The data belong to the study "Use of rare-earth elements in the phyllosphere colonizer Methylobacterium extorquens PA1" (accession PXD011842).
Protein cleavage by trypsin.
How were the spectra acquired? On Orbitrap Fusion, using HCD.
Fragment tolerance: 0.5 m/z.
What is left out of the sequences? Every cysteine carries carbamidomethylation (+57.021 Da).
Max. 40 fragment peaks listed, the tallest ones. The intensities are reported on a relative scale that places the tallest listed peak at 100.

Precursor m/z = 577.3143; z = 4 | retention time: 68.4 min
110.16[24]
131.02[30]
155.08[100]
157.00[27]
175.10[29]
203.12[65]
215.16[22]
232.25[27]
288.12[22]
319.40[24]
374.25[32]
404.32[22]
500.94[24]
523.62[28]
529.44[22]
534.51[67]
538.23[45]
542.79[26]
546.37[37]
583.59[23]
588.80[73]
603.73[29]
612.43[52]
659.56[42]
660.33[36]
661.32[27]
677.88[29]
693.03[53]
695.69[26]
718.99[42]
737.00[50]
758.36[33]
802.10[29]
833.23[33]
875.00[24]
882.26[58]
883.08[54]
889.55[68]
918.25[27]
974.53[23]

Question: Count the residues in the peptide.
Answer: The peptide is 21 residues long.

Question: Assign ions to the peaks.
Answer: 110.16 = immonium H | 175.10 = y1 | 203.12 = a2 | 215.16 = y2-NH3 | 232.25 = y2 | 319.40 = y3 | 529.44 = y5-NH3 | 546.37 = y5 | 588.80 = y16+++ | 612.43 = y17+++ | 659.56 = y6 | 693.03 = y19+++ | 718.99 = y13++ | 758.36 = y7 | 882.26 = y16++ | 889.55 = y8 | 974.53 = y18++

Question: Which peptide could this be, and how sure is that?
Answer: VMELAPTKPAEHLMVLNLSGR [confident, 99%]

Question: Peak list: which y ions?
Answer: y1, y2, y3, y5, y6, y7, y8, y13, y16, y17, y18 and y19.

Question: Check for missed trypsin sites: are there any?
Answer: No missed cleavages.

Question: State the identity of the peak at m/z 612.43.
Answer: The ion y17+++ gives the peak at m/z 612.43; it corresponds to the last 17 residues (APTKPAEHLMVLNLSGR), charge 3+.